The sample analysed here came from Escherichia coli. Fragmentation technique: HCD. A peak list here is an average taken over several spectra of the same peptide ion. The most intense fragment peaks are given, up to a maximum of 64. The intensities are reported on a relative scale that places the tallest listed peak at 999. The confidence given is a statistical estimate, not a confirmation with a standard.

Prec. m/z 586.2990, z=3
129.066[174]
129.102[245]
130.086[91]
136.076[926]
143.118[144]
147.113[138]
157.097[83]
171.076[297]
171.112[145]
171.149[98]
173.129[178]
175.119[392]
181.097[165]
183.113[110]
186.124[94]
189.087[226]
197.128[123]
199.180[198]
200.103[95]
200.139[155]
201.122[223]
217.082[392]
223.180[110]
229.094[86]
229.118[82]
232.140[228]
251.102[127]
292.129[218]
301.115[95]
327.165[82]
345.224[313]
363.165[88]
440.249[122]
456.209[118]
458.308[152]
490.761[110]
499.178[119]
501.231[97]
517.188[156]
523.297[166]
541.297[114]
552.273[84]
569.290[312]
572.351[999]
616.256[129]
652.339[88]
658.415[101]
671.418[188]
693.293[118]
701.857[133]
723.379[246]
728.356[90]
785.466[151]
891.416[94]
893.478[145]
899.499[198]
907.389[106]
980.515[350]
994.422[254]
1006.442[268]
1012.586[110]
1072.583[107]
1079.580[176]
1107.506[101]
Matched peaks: 175.119 -> y1, 232.140 -> y2, 345.224 -> y3, 458.308 -> y4, 572.351 -> y5, 671.418 -> y6, 785.466 -> y7, 217.082 -> b2, 517.188 -> b5, 616.256 -> b6, 499.178 -> b5-H2O, 189.087 -> a2, 301.115 -> int GDQ
Peptide call: TDGDQVQIN[Deamidated]NVNILGR (confidence 65%); TDGDQVQ[Deamidated]INNVNILGR (confidence 30%)
Positional isomers that this scan does not fully resolve.